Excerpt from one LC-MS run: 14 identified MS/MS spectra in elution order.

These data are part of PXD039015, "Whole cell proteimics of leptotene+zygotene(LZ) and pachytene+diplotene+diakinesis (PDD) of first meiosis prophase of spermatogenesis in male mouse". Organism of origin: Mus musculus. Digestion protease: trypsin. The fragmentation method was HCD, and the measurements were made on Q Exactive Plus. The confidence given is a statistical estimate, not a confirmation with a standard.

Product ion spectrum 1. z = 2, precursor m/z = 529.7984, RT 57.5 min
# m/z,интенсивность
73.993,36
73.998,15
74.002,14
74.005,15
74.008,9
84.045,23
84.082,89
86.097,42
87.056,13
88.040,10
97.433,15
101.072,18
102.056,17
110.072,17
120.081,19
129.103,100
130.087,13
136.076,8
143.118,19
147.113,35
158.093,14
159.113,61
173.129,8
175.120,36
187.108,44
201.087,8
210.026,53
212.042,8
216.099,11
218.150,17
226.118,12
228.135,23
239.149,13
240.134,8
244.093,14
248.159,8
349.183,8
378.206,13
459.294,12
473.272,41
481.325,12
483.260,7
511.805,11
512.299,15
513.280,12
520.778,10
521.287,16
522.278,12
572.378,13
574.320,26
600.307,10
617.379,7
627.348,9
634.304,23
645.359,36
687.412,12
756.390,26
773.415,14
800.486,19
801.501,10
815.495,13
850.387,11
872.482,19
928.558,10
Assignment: SVVQATPQTK
Certainty: very high, 99%
Chemical formula: C45H79N13O16
Precursor mass error: +5.2 ppm
Matched intensity: 46%
Taxon: Mus musculus
Ions assigned:
129.10 y1-H2O
84.08 imm K-NH3
159.11 a2
187.11 b2
473.27 y4
645.36 y6
147.11 y1
756.39 y7-NH3
574.32 y5
84.05 imm Q-NH3
872.48 y8
101.07 imm Q
521.29 precursor-NH3++
773.42 y7
378.21 y7-H2O++
130.09 y1-NH3
627.35 y6-H2O
248.16 y2

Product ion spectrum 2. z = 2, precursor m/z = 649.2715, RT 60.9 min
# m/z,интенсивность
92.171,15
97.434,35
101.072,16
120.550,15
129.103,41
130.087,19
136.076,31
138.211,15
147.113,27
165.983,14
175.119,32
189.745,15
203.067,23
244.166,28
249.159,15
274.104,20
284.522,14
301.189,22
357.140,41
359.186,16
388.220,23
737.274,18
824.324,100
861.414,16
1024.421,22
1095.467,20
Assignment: SDATVSSDNMDR
Certainty: high, 90%
Chemical formula: C48H80N16O24S
Precursor mass error: +2.5 ppm
Matched intensity: 42%
Taxon: Mus musculus
Ions assigned:
824.32 y7
357.14 b4-H2O
175.12 y1
203.07 b2
1024.42 y9
1095.47 y10
274.10 b3
737.27 y6

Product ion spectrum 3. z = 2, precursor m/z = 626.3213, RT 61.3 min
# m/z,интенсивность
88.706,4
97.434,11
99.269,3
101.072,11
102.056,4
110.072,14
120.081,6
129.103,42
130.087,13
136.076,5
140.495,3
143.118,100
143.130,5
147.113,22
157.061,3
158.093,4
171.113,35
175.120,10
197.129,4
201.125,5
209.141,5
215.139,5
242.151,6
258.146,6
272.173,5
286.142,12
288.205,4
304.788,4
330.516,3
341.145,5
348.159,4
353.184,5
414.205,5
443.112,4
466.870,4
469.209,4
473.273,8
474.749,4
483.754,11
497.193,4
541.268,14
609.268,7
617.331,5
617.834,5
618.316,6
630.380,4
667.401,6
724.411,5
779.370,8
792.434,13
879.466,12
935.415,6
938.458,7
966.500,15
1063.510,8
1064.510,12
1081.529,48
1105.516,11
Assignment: GIDSSYRPTQK
Certainty: very high, 99%
Chemical formula: C53H86N16O19
Precursor mass error: +2.0 ppm
Matched intensity: 68%
Taxon: Mus musculus
Ions assigned:
143.12 a2
1081.53 y9
129.10 y1-H2O
171.11 b2
147.11 y1
966.50 y8
541.27 y9++
792.43 y6
130.09 y1-NH3
1064.51 y9-NH3
879.47 y7
286.14 b3
483.75 y8++
101.07 imm Q
1105.52 b10
473.27 y4
779.37 b7
1063.51 y9-H2O
258.15 a3
136.08 imm Y
474.75 y8-H2O++

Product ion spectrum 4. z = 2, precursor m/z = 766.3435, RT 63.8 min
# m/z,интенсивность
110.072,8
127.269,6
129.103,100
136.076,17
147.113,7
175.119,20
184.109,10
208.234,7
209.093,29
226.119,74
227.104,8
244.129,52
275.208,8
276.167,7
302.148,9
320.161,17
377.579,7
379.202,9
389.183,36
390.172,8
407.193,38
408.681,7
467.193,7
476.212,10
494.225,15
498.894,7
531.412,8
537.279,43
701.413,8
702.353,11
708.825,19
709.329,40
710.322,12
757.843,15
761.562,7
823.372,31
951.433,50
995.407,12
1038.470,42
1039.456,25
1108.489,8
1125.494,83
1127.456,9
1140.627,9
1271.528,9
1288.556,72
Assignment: DKYSSGANGDTFNR
Certainty: very high, 99%
Chemical formula: C63H94N20O25
Precursor mass error: +1.7 ppm
Matched intensity: 58%
Taxon: Mus musculus
Ions assigned:
1125.49 y11
226.12 b2-H2O
1288.56 y12
244.13 b2
951.43 y9
537.28 y4
1038.47 y10
407.19 b3
389.18 b3-H2O
175.12 y1
708.83 y13++
136.08 imm Y
494.23 b4
995.41 b10
1271.53 y12-NH3
379.20 a3
227.10 b2-NH3

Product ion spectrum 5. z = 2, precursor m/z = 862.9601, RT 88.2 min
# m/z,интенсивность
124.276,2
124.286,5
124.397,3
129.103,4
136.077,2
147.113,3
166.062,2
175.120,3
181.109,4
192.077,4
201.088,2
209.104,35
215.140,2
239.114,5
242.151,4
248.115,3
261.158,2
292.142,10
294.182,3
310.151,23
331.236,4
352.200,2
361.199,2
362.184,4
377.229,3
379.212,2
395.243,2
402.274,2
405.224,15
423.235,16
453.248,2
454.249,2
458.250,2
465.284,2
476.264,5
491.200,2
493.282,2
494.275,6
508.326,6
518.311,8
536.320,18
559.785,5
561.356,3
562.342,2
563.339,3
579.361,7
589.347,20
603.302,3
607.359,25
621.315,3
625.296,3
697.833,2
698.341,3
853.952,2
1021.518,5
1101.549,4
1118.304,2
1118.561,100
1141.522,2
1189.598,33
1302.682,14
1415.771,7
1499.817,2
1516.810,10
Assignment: AHTLLAPPSASNATFAR
Certainty: very high, 99%
Chemical formula: C76H121N23O23
Precursor mass error: +2.9 ppm
Matched intensity: 80%
Taxon: Mus musculus
Ions assigned:
1118.56 y11
209.10 b2
1189.60 y12
607.36 b6
310.15 b3
589.35 b6-H2O
536.32 b5
423.24 b4
405.22 b4-H2O
1302.68 y13
292.14 b3-H2O
1516.81 y15
518.31 b5-H2O
1415.77 y14
579.36 a6
494.28 y4
508.33 a5
1021.52 y10
559.79 y11++
239.11 int HT
476.26 y4-H2O
181.11 a2
175.12 y1
215.14 int TL
395.24 a4
853.95 precursor-H2O++
352.20 int HTL
465.28 int HTLL

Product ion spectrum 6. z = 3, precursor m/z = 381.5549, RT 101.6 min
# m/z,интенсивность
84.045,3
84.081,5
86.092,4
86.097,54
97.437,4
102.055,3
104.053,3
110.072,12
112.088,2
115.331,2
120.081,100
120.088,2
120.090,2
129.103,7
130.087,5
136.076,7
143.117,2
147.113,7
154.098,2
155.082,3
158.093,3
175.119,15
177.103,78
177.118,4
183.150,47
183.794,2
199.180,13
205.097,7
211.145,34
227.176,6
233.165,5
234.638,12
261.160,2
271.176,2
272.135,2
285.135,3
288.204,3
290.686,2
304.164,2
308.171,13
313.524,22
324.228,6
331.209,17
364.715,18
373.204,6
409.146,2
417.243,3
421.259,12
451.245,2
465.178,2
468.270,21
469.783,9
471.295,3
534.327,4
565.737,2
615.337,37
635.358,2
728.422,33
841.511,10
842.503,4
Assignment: GFPLIFHGVR
Certainty: very high, 99%
Chemical formula: C56H83N15O11
Precursor mass error: +2.8 ppm
Matched intensity: 85%
Ions assigned:
120.08 imm F
177.10 a2
86.10 imm L/I
183.15 int PL-CO
615.34 y5
211.15 int PL
728.42 y6
313.52 y8+++
468.27 y4
364.72 y6++
331.21 y3
175.12 y1
199.18 int LI-CO
308.17 y5++
234.64 y4++
110.07 imm H
421.26 y7++
841.51 y7
469.78 y8++
205.10 b2
227.18 int LI
324.23 int PLI
233.17 int IF-CO
285.14 int FH
158.09 y1-NH3
471.30 int FPLI
261.16 int IF
451.25 y4-NH3
112.09 imm R-NH3

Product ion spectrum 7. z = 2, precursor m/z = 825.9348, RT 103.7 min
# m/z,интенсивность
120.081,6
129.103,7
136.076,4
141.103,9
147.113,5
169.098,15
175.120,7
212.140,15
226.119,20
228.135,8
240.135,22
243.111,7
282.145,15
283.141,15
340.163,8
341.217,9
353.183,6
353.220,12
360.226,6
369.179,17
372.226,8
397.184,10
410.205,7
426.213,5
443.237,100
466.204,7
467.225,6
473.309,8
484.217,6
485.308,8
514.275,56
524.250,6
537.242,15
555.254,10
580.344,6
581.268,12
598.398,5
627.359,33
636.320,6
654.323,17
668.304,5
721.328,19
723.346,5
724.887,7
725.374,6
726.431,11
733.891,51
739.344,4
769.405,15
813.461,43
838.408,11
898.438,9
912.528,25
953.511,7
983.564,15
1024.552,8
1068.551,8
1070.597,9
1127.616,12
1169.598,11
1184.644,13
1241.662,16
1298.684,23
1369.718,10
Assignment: [Acetyl]-AAPAGGGGSAVSVLAPNGR
Certainty: very high, 99%
Chemical formula: C69H115N23O24
Precursor mass error: +3.9 ppm
Matched intensity: 74%
Taxon: Mus musculus
Ions assigned:
443.24 y4
514.28 y5
733.89 y17++
813.46 y8
627.36 y6
912.53 y9
1298.68 y15
240.14 int APA
226.12 int PAG
721.33 b10-H2O
1241.66 y14
983.56 y10
282.15 b3
283.14 int APN
769.41 y18++
169.10 int AP
1184.64 y13
1127.62 y12
581.27 b8
726.43 y7
838.41 b11
1369.72 y16
397.18 int PAGGGG
141.10 int AP-CO
1070.60 y11
340.16 int APNG
175.12 y1
243.11 int AGGG
724.89 y17-H2O++
410.21 b5
524.25 b7
725.37 y17-NH3++
353.18 b4
467.23 b6
426.21 y4-NH3
668.30 b9
739.34 b10

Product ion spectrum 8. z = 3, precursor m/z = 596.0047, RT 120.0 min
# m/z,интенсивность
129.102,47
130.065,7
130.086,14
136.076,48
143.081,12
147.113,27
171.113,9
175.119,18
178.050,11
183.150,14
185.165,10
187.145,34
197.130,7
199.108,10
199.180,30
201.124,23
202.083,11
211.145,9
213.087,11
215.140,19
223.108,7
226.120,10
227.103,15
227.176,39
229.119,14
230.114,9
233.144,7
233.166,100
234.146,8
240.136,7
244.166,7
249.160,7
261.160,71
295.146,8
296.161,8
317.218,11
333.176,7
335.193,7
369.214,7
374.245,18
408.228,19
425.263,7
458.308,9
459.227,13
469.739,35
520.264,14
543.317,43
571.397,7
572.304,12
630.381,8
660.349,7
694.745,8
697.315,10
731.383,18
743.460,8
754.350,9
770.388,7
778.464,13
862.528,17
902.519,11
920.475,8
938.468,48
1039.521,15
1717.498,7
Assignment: LFFILLTPANHSVADK
Certainty: high, 90%
Chemical formula: C85H132N20O22
Precursor mass error: +5.5 ppm
Matched intensity: 39%
Taxon: Mus musculus
Ions assigned:
233.17 a2
261.16 b2
938.47 y9
129.10 y1-H2O
469.74 y9++
147.11 y1
408.23 b3
374.25 int FIL
1039.52 y10
130.09 y1-NH3
520.26 y10++
770.39 y7
333.18 y3

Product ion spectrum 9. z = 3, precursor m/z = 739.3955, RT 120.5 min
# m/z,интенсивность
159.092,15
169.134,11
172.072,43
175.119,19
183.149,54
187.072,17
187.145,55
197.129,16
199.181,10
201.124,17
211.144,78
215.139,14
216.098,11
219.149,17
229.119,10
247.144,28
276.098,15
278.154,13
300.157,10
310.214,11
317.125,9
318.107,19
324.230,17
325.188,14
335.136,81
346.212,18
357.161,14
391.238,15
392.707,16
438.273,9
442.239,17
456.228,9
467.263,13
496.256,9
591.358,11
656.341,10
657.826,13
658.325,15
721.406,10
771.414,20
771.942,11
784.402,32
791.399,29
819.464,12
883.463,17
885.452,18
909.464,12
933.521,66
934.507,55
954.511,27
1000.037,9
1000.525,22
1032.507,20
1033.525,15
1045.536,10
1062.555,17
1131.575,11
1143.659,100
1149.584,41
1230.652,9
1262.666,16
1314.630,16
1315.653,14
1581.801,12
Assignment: GELKPMQVALSQDDLTVLMK
Certainty: very high, 99%
Chemical formula: C96H166N24O31S2
Precursor mass error: +2.5 ppm
Matched intensity: 27%
Taxon: Mus musculus
Ions assigned:
934.51 y8
1149.58 y10
784.40 b7
954.51 b9
187.07 b2
883.46 b8
442.24 b8++
1062.56 y9
1262.67 y11
392.71 b7++
391.24 y3
357.16 int PMQ
278.15 y2
819.46 y7
1131.58 y10-H2O
591.36 y5
656.34 b6
1045.54 y9-NH3
300.16 b3
456.23 int PMQV

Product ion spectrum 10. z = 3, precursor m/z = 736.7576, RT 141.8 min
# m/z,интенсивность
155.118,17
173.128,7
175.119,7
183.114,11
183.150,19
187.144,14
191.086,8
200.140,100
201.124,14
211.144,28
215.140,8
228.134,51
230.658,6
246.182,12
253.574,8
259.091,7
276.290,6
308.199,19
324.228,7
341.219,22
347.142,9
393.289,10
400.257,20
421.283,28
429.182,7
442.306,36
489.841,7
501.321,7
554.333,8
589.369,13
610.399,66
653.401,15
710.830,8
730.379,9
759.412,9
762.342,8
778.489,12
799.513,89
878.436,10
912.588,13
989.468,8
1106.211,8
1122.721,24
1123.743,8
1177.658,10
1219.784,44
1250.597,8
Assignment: NILSSQSMQPPIIPLFPVVK
Certainty: very high, 99%
Chemical formula: C103H170N24O27S
Precursor mass error: +5.5 ppm
Matched intensity: 78%
Taxon: Mus musculus
Ions assigned:
200.14 a2
799.51 y7
610.40 y11++
228.13 b2
1219.78 y11
442.31 y4
421.28 int PPII
211.14 int PI
1122.72 y10
341.22 b3
400.26 y7++
308.20 int PPI
183.15 int PI-CO
653.40 int PLFPVV
201.12 int LS
912.59 y8
589.37 y5
246.18 y2
183.11 int LS-H2O
730.38 b7
347.14 int QSM
989.47 b9
554.33 int PLFPV
173.13 y3++
324.23 int PII

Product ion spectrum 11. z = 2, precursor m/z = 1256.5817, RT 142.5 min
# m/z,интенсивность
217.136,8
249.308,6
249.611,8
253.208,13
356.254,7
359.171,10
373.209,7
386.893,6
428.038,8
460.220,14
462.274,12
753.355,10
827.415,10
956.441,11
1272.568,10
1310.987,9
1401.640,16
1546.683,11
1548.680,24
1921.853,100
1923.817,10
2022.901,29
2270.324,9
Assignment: FATGITPFEFENMAESTGMYLR
Certainty: high, 90%
Chemical formula: C113H166N26O35S2
Precursor mass error: +1.5 ppm
Matched intensity: 62%
Taxon: Mus musculus
Ions assigned:
1921.85 y16
2022.90 y17
1548.68 y13
1401.64 y12
956.44 y8
827.42 y7
359.17 b4-H2O
1272.57 y11
373.21 int TGIT

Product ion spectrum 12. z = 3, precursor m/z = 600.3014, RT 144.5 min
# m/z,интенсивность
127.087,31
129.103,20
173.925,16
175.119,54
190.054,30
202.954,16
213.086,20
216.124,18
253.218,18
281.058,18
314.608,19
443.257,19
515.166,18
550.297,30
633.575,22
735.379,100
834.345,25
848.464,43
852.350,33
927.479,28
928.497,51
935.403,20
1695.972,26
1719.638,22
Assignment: QPDSYFNVLNAFLDR
Certainty: high, 90%
Chemical formula: C82H119N21O25
Precursor mass error: +7.6 ppm
Matched intensity: 44%
Taxon: Mus musculus
Ions assigned:
735.38 y6
175.12 y1
848.46 y7
852.35 b7
550.30 y4
834.35 b7-H2O
213.09 int PD

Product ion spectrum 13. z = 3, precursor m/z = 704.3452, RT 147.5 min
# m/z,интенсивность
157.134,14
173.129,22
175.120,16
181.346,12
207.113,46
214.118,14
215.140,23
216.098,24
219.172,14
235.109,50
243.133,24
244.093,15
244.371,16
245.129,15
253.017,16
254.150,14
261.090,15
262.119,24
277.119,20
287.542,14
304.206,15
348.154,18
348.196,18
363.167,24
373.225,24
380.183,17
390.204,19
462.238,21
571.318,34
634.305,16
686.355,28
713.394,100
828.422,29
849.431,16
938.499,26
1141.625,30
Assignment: SFIAEFMESLQDPDLNVR
Certainty: high, 90%
Chemical formula: C93H143N23O31S
Precursor mass error: +4.6 ppm
Matched intensity: 33%
Taxon: Mus musculus
Ions assigned:
713.39 y6
235.11 b2
207.11 a2
828.42 y7
348.15 int AEF
348.20 b3
175.12 y1

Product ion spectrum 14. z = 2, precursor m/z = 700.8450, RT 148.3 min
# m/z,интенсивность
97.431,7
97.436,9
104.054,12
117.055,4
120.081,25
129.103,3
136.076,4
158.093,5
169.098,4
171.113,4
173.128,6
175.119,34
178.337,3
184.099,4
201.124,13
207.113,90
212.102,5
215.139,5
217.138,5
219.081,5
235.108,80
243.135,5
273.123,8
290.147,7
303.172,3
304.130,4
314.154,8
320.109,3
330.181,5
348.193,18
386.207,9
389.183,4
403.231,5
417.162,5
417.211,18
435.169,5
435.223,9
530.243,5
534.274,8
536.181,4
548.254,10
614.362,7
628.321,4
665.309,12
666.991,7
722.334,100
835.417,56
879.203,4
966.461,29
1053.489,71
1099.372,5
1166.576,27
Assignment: SFLSMIGMMLDR
Certainty: very high, 99%
Chemical formula: C60H101N15O17S3
Precursor mass error: +6.6 ppm
Matched intensity: 85%
Taxon: Mus musculus
Ions assigned:
722.33 y6
207.11 a2
235.11 b2
1053.49 y9
835.42 y7
175.12 y1
966.46 y8
1166.58 y10
120.08 imm F
348.19 b3
417.21 b4-H2O
201.12 int LS
665.31 y5
104.05 imm M
548.25 b5-H2O
435.22 b4
386.21 y3-NH3
534.27 y4
273.12 y2-NH3
290.15 y2
173.13 int LS-CO
219.08 int SM
330.18 b3-H2O
158.09 y1-NH3
403.23 y3
389.18 int SMIG
171.11 int IG
320.11 int GMM